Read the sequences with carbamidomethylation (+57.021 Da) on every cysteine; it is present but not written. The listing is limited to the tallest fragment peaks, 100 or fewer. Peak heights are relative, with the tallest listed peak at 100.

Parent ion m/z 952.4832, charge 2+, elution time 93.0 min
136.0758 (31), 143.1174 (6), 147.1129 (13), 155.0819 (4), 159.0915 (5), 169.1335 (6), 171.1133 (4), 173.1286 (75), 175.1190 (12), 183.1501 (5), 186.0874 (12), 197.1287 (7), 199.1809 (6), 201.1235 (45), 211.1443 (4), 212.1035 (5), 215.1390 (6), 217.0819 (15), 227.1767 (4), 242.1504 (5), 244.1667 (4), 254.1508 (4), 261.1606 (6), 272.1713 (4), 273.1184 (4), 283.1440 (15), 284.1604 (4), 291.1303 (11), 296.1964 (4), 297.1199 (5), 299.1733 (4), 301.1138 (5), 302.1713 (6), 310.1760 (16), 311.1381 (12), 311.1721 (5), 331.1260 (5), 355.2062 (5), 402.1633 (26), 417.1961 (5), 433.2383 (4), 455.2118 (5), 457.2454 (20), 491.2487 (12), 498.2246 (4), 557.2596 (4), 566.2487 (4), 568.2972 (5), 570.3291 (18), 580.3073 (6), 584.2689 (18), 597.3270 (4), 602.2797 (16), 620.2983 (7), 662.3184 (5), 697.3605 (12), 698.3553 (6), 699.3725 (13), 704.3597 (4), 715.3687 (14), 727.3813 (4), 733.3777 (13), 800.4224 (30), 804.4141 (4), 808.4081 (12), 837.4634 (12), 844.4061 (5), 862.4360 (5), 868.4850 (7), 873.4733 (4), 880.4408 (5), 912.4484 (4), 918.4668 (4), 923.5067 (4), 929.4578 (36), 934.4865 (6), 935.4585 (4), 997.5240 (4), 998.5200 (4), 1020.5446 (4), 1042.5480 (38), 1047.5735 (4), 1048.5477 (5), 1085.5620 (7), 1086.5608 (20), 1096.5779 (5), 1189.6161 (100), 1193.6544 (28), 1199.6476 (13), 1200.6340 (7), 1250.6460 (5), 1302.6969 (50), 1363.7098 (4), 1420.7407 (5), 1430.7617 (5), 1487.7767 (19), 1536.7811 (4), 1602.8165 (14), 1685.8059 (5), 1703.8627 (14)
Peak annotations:
mz,ion
1189.62,y9
173.13,a2
1302.70,y10
201.12,b2
1042.55,y8
929.46,y7
136.08,imm. Y
800.42,y6
402.16,int(TDGQ)
457.25,y3
1086.56,b10-H2O
1487.78,y12
570.33,y4
584.27,b6-H2O
602.28,b6
310.18,y2
217.08,int(TD)
283.14,int(FY-CO)
1703.86,y14
1602.82,y13
715.37,b7
147.11,y1
699.37,y5
491.25,int(FLET)
697.36,b7-H2O
311.14,int(FY)
186.09,int(GQ)
197.13,int(IT-H2O)
302.17,b3
215.14,int(IT)
261.16,int(IF)
862.44,b8
417.20,b4
301.11,int(DGQ)
1430.76,y11
242.15,int(QI)
299.17,int(GQI)
284.16,b3-H2O
912.45,y7-NH3
Proposed peptide: SITDGQIFLETELFYK, probability 0.90
Chemical formula: C89H134N18O28 | Calculated mass: 1902.9615 Da | Precursor mass error: -5.1 ppm | Explained intensity: 68% | Backbone bonds with an ion: 14 of 15

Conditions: This sample is of Homo sapiens origin. Peptides were fragmented with HCD.